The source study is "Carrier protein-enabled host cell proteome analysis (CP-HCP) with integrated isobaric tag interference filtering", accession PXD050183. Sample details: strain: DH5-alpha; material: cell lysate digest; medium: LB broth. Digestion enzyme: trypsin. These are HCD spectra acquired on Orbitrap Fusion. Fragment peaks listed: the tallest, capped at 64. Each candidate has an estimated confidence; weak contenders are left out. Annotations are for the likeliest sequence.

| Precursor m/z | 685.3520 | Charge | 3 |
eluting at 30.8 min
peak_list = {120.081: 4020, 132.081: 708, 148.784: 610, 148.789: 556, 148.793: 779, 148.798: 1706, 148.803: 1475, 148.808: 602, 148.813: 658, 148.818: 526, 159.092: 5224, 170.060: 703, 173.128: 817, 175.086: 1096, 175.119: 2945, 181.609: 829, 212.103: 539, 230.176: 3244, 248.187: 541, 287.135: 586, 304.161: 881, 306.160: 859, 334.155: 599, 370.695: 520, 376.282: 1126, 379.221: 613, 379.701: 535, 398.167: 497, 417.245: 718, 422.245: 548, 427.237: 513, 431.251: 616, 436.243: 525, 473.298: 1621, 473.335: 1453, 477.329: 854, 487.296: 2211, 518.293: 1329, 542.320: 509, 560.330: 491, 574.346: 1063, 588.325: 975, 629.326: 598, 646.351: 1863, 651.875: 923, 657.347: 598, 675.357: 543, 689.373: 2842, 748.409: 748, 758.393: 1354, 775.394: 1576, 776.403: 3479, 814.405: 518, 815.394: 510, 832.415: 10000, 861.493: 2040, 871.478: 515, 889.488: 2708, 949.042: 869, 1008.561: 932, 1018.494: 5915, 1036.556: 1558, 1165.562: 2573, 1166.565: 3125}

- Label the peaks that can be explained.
  - 120.081: F immonium
- 159.092: W immonium
- 175.119: y1
- 287.135: y2-NH3
- 304.161: y2
- 306.160: internal FW-CO
- 334.155: internal FW
- 379.701: b5-H2O++
- 417.245: y3
- 436.243: b6-H2O++
- 518.293: y4
- 629.326: y5-NH3
- 646.351: y5
- 689.373: b4
- 758.393: b5-H2O
- 775.394: y6
- 776.403: b5
- 814.405: y7-H2O
- 815.394: y7-NH3
- 832.415: y7
- 861.493: a6
- 871.478: b6-H2O
- 889.488: b6
- 1008.561: a7
- 1018.494: y8
- 1036.556: b7
- 1165.562: y9
- 1166.565: y9 isotope

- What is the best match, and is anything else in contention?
  TDK[TMT6plex]DSLFWGEQTIER (99%)